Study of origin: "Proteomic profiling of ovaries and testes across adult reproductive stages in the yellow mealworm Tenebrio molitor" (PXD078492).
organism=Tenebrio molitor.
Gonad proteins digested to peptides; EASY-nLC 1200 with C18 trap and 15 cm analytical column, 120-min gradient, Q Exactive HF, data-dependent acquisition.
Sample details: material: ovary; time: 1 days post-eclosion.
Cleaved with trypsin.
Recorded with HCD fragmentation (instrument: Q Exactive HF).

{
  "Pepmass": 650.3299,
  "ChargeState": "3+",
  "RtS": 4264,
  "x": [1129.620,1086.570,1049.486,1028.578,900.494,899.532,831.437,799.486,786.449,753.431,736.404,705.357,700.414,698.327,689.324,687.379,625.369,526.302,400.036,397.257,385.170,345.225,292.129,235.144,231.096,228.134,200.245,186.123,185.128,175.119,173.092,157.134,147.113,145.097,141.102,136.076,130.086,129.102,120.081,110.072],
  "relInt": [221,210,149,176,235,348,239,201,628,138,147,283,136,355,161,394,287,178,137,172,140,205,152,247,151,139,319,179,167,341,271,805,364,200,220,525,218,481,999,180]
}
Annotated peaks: 147.113 [y1], 397.257 [y3], 526.302 [y4], 625.369 [y5], 753.431 [y6], 900.494 [y7], 1086.570 [y9], 186.123 [b1], 705.357 [b6], 1049.486 [b10], 129.102 [y1-H2O], 130.086 [y1-NH3], 736.404 [y6-NH3], 292.129 [internal SGF], 110.072 [imm. H], 120.081 [imm. F]
Peptide candidates:
1. (+57.02)-KSGFIDASGEFQVEHIK (70%)
2. KSGFID(+57.02)ASGEFQVEHIK (10%)
Positional isomers that this scan does not fully resolve.